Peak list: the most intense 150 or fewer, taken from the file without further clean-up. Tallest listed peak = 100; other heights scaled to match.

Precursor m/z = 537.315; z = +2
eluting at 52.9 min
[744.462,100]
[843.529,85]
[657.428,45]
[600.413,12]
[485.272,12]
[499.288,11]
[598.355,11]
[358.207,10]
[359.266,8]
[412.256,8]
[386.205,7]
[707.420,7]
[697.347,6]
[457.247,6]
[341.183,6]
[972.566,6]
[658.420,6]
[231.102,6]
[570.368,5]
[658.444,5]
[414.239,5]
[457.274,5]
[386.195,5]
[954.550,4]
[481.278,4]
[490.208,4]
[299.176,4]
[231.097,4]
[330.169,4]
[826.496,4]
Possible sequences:
1. TEVSGGLAIVK, almost certain
PTMs: none | Molecular formula: C47H84N12O16 | Monoisotopic mass: 1072.6128 Da | Observed mass: 1072.615 Da
Ions assigned:
| m/z | ion |
|---|---|
| 231.097 | b2 |
| 330.169 | b3 |
| 359.266 | y3 |
| 600.413 | y6 |
| 657.428 | y7 |
| 697.347 | b8-H2O |
| 744.462 | y8 |
| 826.496 | y9-NH3 |
| 843.529 | y9 |
| 954.550 | y10-H2O |
| 972.566 | y10 |

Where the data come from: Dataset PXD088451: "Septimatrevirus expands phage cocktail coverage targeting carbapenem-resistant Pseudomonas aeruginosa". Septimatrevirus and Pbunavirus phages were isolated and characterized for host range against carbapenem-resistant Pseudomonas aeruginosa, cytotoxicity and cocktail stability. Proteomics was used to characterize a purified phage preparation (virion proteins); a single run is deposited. The proteins underwent trypsin digestion. Instrument used: timsTOF HT.